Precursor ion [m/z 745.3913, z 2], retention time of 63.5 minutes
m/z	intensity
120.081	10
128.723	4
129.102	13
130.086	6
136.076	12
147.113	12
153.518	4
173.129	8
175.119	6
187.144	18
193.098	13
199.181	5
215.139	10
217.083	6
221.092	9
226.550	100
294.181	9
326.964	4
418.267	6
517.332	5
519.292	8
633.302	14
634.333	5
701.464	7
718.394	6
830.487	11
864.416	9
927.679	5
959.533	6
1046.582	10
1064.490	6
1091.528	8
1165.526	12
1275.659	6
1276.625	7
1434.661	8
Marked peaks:
147.113 → y(1) +K
418.267 → y(4) +ASL
517.332 → y(5) +V
701.464 → y(7) +AL
830.487 → y(8) +E
959.533 → y(9) +E
1046.582 → y(10) +S
1275.659 → y(12) +DN
215.139 → b(2) +LT
129.102 → y(1)-H2O
130.086 → y(1)-NH3
187.144 → a(2)
First choice: LTDNSEEALVASLK
Assignment confidence: almost certain
PTMs: none; Error: +0.6 ppm; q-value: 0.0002

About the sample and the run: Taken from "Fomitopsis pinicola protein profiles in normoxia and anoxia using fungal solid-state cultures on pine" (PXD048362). Species sampled: Fomitopsis pinicola. The proteins underwent trypsin digestion. Measured on Orbitrap Exploris 480.